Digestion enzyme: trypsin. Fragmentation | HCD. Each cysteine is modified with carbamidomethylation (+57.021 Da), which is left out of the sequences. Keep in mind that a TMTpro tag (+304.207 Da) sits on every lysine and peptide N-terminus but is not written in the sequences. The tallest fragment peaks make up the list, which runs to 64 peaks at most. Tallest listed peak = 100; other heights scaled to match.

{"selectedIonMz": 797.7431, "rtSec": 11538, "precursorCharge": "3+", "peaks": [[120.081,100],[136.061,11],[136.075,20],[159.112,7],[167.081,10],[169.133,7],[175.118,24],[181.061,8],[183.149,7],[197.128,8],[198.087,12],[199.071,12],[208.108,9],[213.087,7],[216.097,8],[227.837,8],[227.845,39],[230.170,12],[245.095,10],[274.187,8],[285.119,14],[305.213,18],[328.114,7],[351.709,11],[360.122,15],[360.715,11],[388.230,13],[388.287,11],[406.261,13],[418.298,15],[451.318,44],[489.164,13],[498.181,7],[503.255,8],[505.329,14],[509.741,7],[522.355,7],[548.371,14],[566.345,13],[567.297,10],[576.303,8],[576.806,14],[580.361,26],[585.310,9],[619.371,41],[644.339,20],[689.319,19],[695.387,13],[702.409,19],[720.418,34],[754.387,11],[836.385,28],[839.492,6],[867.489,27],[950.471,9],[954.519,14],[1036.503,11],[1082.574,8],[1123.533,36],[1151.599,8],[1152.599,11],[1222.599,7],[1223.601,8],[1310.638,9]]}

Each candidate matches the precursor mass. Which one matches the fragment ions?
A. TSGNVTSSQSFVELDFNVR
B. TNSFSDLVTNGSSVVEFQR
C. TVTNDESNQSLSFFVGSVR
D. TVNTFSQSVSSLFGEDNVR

Final answer: D, TVNTFSQSVSSLFGEDNVR.

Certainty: 99%
Ions assigned: {"120.081": "immonium F", "619.371": "b3", "1123.533": "y10", "720.418": "b4", "836.385": "y7", "867.489": "b5", "175.118": "y1", "702.409": "b4-18", "689.319": "y6", "305.213": "tag ion", "954.519": "b6", "505.329": "b2", "406.261": "b1", "388.230": "y3", "198.087": "internal NT-18", "1152.599": "b8-18 iso1", "1036.503": "y9", "216.097": "internal NT", "274.187": "y2", "1151.599": "b8-18", "1223.601": "y11 iso1", "503.255": "y4", "1082.574": "b7", "1222.599": "y11", "839.492": "a5"}